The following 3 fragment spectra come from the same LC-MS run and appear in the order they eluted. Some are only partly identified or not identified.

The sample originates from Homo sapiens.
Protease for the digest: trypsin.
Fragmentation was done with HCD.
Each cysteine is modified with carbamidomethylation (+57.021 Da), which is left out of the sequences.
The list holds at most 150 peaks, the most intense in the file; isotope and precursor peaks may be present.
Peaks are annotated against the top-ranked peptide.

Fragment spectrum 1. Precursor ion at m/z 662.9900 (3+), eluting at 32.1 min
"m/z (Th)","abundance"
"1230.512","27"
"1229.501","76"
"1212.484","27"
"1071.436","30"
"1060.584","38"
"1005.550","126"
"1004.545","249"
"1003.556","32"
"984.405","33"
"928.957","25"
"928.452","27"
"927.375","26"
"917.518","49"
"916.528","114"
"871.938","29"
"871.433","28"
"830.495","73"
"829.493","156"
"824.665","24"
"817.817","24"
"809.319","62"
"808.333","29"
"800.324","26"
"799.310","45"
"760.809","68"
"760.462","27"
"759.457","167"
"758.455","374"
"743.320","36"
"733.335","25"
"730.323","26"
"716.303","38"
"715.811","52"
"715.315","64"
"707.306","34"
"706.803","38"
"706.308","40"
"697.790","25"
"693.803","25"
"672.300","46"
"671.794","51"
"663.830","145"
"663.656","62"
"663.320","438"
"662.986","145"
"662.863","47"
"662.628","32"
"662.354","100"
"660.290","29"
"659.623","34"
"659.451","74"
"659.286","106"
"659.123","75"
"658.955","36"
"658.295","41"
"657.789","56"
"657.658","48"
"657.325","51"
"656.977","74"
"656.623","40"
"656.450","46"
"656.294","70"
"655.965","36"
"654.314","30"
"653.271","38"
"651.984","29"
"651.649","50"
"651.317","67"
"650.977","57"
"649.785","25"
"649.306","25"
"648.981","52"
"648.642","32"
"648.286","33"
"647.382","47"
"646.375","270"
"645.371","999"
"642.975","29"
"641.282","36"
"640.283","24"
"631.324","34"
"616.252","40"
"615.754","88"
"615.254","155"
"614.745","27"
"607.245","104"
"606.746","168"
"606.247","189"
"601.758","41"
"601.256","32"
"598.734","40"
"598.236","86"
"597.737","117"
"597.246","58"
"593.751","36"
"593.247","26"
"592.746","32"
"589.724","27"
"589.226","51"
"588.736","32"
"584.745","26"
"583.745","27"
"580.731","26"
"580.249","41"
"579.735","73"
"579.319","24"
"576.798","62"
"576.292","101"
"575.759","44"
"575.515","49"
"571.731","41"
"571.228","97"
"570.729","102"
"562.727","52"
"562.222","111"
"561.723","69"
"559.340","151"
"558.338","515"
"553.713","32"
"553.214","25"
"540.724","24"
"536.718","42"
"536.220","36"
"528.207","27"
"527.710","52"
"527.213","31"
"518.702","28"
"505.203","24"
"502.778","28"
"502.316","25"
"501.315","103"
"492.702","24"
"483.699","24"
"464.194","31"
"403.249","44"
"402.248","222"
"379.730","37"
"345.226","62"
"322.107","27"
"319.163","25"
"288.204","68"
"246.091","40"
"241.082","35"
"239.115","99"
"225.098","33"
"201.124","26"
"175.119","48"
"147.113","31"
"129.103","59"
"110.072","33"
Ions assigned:
  110.072 Imm-H
  175.119 y1
  201.124 internal LS
  225.098 internal SH
  246.091 b2
  288.204 y2
  345.226 y3
  379.730 y8++
  402.248 y4
  403.249 y4 M+1
  464.194 b8++
  483.699 b9-H2O++
  492.702 b9++
  501.315 y5
  502.316 y5 M+1
  527.213 b5
  527.710 b10-NH3++
  528.207 b10-NH3++ M+1
  536.220 b10++
  536.718 b10++ M+1
  558.338 y6
  559.340 y6 M+1
  570.729 b11-H2O++
  571.228 b11-H2O++ M+1
  571.731 b11-H2O++ M+2
  579.735 b11++
  606.247 b12-H2O++
  606.746 b12-H2O++ M+1
  607.245 b12-H2O++ M+2
  615.254 b12++
  615.754 b12++ M+1
  616.252 b12++ M+2
  645.371 y7
  646.375 y7 M+1
  647.382 y7 M+2
  656.977 parent-H2O+++
  662.986 parent+++
  671.794 b13++
  672.300 b13++ M+1
  706.308 b14-H2O++
  715.315 b14++
  715.811 b14++ M+1
  758.455 y8
  759.457 y8 M+1
  760.462 y8 M+2
  829.493 y9
  830.495 y9 M+1
  871.433 y18++
  871.938 y18++ M+1
  916.528 y10
  927.375 b8
  928.452 y19++
  928.957 y19++ M+1
  984.405 b9
  1003.556 y11
  1060.584 y12
  1071.436 b10
  1212.484 b12-NH3
  1229.501 b12
  1230.512 b12 M+1
Proposed peptide: MNGSHRDQ(deam)GSSALSGVGGIR
Reliability: fair
Runners-up: MN(deam)GSHRDQGSSALSGVGGIR - speculative
Protein's organism: Homo sapiens

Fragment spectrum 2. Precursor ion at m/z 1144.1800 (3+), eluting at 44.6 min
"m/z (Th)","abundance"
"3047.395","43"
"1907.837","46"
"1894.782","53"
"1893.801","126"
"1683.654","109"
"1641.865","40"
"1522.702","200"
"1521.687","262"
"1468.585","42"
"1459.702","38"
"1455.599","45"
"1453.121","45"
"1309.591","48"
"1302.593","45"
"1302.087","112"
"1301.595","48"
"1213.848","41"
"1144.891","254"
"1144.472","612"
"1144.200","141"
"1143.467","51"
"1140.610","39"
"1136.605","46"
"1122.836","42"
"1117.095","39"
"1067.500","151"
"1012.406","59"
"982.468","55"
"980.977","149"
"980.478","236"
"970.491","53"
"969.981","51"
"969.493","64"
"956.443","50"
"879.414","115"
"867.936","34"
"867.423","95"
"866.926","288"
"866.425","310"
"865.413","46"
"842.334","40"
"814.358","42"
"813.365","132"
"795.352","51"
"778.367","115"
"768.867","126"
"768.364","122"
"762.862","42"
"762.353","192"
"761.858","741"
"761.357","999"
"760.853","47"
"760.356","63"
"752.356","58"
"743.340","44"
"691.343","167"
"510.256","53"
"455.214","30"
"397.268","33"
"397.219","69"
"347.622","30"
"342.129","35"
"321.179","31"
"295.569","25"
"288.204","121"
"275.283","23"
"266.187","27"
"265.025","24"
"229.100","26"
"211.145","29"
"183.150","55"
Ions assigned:
  183.150 internal PI-CO
  211.145 internal PI
  321.179 y3
  342.129 internal PDE
  455.214 internal IPED
  510.256 b5
  691.343 y7
  752.356 y15-H2O++
  760.356 y8-H2O
  761.357 y15++
  761.858 y15++ M+1
  762.353 y15++ M+2
  778.367 y8
  795.352 b8-H2O
  813.365 b8
  866.425 y17++
  866.926 y17++ M+1
  867.423 y17++ M+2
  879.414 y9
  980.478 y10
  1067.500 y11
  1122.836 parent-CH4SO+++
  1309.591 y25++
  1455.599 b14
  1521.687 y15
  1522.702 y15 M+1
Proposed peptide: ESPPVSDTPDEGDEPM(ox)PIPEDLSTTSGGQQSSK
Reliability: good
Elemental formula: C140H220N36O62S | Mass error: +8.5 ppm | Protein's organism: Homo sapiens | Residues the ladder does not order: E1-V5, S6-T8, P9-E14, P15-M16, P17-I18, P19-L22, G27-Q30, S31-K33

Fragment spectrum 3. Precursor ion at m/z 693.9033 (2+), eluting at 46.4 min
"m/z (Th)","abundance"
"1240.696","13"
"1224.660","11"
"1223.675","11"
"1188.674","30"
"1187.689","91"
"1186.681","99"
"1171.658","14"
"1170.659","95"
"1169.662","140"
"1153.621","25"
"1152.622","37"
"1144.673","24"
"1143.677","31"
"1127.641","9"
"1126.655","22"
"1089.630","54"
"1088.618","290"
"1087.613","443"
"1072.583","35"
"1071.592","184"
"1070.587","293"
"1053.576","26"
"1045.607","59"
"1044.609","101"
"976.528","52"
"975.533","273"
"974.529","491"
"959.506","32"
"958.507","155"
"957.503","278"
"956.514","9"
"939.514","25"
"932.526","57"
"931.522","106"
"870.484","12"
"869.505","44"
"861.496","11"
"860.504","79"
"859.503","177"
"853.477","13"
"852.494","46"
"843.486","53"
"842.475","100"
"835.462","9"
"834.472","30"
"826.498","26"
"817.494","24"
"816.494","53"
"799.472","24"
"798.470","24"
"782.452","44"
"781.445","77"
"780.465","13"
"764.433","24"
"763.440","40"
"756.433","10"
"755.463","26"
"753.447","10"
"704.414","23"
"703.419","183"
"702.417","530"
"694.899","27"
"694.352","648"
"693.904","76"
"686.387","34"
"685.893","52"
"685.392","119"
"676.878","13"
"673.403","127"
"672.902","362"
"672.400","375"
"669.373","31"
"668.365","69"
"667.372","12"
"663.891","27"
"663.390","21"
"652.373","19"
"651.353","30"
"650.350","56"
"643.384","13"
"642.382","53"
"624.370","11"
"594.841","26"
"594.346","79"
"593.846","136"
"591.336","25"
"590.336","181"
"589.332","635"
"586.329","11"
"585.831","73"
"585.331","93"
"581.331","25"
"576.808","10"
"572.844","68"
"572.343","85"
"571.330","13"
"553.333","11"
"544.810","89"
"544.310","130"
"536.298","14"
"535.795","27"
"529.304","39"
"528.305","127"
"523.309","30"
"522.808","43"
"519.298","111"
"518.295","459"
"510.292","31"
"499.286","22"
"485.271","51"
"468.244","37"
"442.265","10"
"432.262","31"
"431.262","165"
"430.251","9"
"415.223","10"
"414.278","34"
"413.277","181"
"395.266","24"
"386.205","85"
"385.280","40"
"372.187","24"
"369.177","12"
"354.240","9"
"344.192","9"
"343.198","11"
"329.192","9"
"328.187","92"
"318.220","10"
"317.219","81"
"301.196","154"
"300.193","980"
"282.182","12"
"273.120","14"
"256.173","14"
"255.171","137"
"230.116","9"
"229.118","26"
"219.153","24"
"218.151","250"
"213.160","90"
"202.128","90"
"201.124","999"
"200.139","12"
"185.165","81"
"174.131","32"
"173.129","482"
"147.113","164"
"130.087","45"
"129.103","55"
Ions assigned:
  129.103 y1-H2O
  130.087 y1-NH3
  147.113 y1
  173.129 a2
  174.131 a2 M+1
  185.165 internal LV-CO
  200.139 y2-H2O
  201.124 b2
  202.128 b2 M+1
  213.160 internal LV
  218.151 y2
  219.153 y2 M+1
  229.118 internal LD
  273.120 internal DR(cit)
  282.182 b3-H2O
  300.193 b3
  301.196 b3 M+1
  317.219 y3
  318.220 y3 M+1
  328.187 internal VLD
  329.192 internal VLD M+1
  343.198 b6++
  372.187 internal ASNV
  385.280 a4
  386.205 internal LDR(cit)
  395.266 b4-H2O
  413.277 b4
  414.278 b4 M+1
  430.251 y8++
  431.262 y4
  432.262 y4 M+1
  485.271 internal VLDR(cit)
  499.286 internal LDR(cit)L
  510.292 b5-H2O
  518.295 y5
  519.298 y5 M+1
  528.305 b5
  529.304 b5 M+1
  535.795 b10++
  536.298 b10++ M+1
  544.310 y10++
  544.810 y10++ M+1
  585.331 b11++
  585.831 b11++ M+1
  586.329 b11++ M+2
  589.332 y6
  590.336 y6 M+1
  591.336 y6 M+2
  593.846 y11++
  594.346 y11++ M+1
  667.372 b6-H2O
  668.365 b6-NH3
  669.373 b6-NH3 M+1
  685.392 b6
  693.904 parent++
  702.417 y7
  703.419 y7 M+1
  780.465 b7-H2O
  781.445 b7-NH3
  782.452 b7-NH3 M+1
  798.470 b7
  799.472 b7 M+1
  842.475 y8-NH3
  843.486 y8-NH3 M+1
  859.503 y8
  860.504 y8 M+1
  869.505 b8
  939.514 b9-NH3
  956.514 y9-H2O
  957.503 y9-NH3
  958.507 y9-NH3 M+1
  959.506 y9-NH3 M+2
  974.529 y9
  975.533 y9 M+1
  976.528 y9 M+2
  1070.587 b10
  1071.592 b10 M+1
  1087.613 y10
  1088.618 y10 M+1
  1089.630 y10 M+2
  1152.622 b11-NH3
  1153.621 b11-NH3 M+1
  1169.662 b11
  1170.659 b11 M+1
  1171.658 b11 M+2
  1186.681 y11
  1187.689 y11 M+1
  1223.675 b12-NH3
  1240.696 b12
Proposed peptide: SLVLDR(cit)LASNVAK
Reliability: firm
Elemental formula: C60H107N17O20 | Mass error: +3.0 ppm | Protein's organism: Homo sapiens | Residues the ladder does not order: S1-L2